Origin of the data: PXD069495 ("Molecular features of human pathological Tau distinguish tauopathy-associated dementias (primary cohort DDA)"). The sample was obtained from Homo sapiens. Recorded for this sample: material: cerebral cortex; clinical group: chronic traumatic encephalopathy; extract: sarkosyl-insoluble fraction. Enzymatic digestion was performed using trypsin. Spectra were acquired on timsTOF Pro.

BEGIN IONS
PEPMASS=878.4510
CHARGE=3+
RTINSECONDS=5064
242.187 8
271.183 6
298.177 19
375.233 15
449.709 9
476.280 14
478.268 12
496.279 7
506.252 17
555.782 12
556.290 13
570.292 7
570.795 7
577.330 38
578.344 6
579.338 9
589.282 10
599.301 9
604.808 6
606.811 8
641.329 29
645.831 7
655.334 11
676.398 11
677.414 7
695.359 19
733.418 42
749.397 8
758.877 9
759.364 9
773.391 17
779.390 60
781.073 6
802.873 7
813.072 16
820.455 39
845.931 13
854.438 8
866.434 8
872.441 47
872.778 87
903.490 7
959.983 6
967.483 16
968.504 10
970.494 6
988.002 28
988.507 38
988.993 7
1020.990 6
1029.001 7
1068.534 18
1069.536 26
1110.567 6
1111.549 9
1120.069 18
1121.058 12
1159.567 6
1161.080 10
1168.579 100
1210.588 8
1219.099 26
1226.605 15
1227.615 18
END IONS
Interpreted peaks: b(3) (298.18), y(3) (375.23), y(4) (476.28), b(5)-H2O (478.27), b(5) (496.28), y(11) 2+ (570.29), y(11) 2+ iso1 (570.80), y(5) (577.33), b(11)-H2O 2+ (589.28), y(12)-H2O 2+ (604.81), b(6)-H2O (641.33), b(12)-H2O 2+ (645.83), y(6) (676.40), b(13)-H2O 2+ (695.36), y(7) (733.42), y(22) 3+ (779.39), y(23) 3+ (813.07), y(8) (820.46), parent-H2O 3+ (872.44), parent-NH3 3+ (872.78), y(9)-CH4SO (903.49), y(9) (967.48), y(19) 2+ (988.00), y(19) 2+ iso1 (988.51), b(20) 2+ (1029.00), y(10) (1068.53), y(20) 2+ (1069.54), y(21)-NH3 2+ (1111.55), y(21) 2+ (1120.07), b(22)-H2O 2+ (1121.06), y(22)-H2O 2+ (1159.57), y(22) 2+ (1168.58), y(23)-NH3 2+ (1210.59), y(23) 2+ (1219.10), y(12) (1226.61), y(12) iso1 (1227.62)
Peptide candidates:
#1 LT(-h2o)TPTYGDLNHLVSATM(ox)SGVTTSLR (prob. 75%)
#2 LTT(-h2o)PTYGDLNHLVSATM(ox)SGVTTSLR (prob. 15%)
The site of the modification is ambiguous.
Protein: Tubulin beta-6 chain (TUBB6, Q9BUF5)
Protein positions: 217-241
Taxon: Homo sapiens